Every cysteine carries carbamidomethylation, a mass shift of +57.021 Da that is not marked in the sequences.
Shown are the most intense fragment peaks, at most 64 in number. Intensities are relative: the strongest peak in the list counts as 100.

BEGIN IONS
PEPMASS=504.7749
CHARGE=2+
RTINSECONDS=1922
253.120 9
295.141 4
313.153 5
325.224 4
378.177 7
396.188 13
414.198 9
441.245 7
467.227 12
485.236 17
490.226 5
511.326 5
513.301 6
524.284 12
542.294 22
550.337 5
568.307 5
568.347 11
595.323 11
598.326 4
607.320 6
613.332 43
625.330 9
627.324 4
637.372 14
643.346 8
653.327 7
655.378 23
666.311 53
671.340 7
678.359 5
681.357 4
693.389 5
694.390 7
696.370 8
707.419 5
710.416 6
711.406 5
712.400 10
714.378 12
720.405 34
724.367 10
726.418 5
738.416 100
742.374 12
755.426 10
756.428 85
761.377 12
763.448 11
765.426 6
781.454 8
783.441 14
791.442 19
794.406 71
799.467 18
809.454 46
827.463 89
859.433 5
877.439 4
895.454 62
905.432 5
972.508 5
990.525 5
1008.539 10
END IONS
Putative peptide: LTKPAGSTAY - 99%
Formula: C45H73N11O15; Bond coverage: 8 of 9; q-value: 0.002; Observed mass: 1007.535 Da; Termini: one end was not made by the enzyme
Marked peaks:
mz,ion
253.120,y2
313.153,int PAGS
325.224,b3-H2O
414.198,int PAGST
485.236,int PAGSTA
511.326,b5
550.337,b6-H2O
568.347,b6
637.372,b7-H2O
655.378,b7
666.311,y7
738.416,b8-H2O
756.428,b8
794.406,y8
799.467,a9
809.454,b9-H2O
827.463,b9
877.439,y9-H2O
895.454,y9
1008.539,parent

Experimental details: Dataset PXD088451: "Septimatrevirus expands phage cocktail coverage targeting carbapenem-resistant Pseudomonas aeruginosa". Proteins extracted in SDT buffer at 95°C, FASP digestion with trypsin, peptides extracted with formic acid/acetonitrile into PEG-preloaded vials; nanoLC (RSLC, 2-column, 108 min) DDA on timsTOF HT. Digested with trypsin. Instrument of acquisition: timsTOF HT.